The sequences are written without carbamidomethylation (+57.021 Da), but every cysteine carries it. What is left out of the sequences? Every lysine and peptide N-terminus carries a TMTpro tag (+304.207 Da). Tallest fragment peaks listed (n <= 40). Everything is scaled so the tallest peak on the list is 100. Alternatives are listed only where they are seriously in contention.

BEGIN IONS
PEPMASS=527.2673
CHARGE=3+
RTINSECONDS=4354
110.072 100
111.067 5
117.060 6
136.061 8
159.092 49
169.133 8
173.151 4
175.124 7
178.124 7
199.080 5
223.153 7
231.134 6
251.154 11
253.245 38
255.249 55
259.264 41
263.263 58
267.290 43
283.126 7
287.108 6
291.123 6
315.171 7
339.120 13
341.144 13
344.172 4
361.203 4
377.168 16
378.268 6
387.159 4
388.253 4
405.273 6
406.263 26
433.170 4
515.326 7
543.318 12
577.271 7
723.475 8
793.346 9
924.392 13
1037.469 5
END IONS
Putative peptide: THLMSESEWR, very strong
Modifications: only the fixed ones
Calculated monoisotopic mass: 1578.7785 Da
Intensity explained: 37%
Bonds covered: 6 of 9
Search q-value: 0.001
Neutral mass: 1578.780 Da
Residues whose order the peaks leave open: S5-E6, S7-E8, W9-R10
Peak assignments:
immonium H 110.072
immonium W 159.092
y2-NH3 344.172
y2 361.203
a1 378.268
b1 406.263
a2 515.326
b2 543.318
y4 577.271
y6 793.346
y7 924.392
y8 1037.469

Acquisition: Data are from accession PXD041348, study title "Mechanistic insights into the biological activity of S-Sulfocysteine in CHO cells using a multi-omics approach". Species: Cricetulus griseus. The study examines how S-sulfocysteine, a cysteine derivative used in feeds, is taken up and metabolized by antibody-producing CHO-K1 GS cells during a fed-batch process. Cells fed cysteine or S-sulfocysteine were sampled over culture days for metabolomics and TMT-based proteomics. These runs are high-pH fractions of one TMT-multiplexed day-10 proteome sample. Digest: trypsin. The experiment used timsTOF Pro as its mass spectrometer.